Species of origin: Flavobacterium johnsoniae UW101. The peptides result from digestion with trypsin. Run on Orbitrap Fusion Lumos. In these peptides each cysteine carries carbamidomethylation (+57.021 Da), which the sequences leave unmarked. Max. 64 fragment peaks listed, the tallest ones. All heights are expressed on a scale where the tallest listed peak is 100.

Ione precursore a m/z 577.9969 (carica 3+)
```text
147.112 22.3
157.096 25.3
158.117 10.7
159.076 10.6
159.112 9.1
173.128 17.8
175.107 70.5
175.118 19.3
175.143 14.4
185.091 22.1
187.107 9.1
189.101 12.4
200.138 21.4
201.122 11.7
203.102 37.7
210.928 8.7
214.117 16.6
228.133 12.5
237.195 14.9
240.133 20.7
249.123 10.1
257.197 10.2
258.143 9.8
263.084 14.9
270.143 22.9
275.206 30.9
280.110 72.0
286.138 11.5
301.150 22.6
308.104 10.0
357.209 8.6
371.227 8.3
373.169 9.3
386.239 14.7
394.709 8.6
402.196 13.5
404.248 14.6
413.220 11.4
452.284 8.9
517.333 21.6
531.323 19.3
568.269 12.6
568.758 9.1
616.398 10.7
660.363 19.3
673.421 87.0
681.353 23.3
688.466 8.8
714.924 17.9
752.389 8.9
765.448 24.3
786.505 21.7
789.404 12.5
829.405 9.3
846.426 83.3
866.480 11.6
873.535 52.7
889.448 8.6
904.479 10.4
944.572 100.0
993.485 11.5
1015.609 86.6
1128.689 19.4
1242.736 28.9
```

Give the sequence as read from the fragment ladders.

Converting the precursor at m/z 577.9969 (3+) to neutral mass gives 1730.969 Da.

Take water plus a proton (19.018) as the start and read the y series from the C-terminus:
y1 147.112: +128.094 = K
y2 275.206: +128.094 = K
y3 404.248: +129.042 = E
y4 517.333: +113.085 = L/I
y5 616.398: +99.065 = V
y6 673.421: +57.023 = G
y7 786.505: +113.084 = L/I
y8 873.535: +87.030 = S
y9 944.572: +71.037 = A
y10 1015.609: +71.037 = A
y11 1128.689: +113.080 = L/I
y12 1242.736: +114.047 = N
Gap from the last y ion to MH+: 489.24 = a gap, left open

Partial sequence: [489.24 Da]NLAASLGVLEKK. Any L could be I.

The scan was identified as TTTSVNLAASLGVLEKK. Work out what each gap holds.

489.24 Da is TTTSV, whose residues add up to 489.243.
The whole peptide comes to 1730.978 Da, against 1730.969 measured.

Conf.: 99%
Assignments: y1 (147.11), int. GV (157.10), int. AS (159.08), int. SV-CO (159.11), int. SL-CO (173.13), a2 (175.11), b2-H2O (185.09), int. SV (187.11), int. NL-CO (200.14), int. SL (201.12), b2 (203.10), int. VN (214.12), int. NL (228.13), int. EK-H2O (240.13), y2-H2O (257.20), int. EK (258.14), y2 (275.21), b3-H2O (286.14), int. SVN (301.15), int. SLGV (357.21), int. LEK (371.23), b4-H2O (373.17), y3-H2O (386.24), int. TSVN (402.20), y3 (404.25), y4 (517.33), y5 (616.40), y6 (673.42), y14^2+ (714.92), y15^2+ (765.45), y7 (786.51), y8 (873.54), y9 (944.57), y10 (1015.61), y11 (1128.69), y12 (1242.74)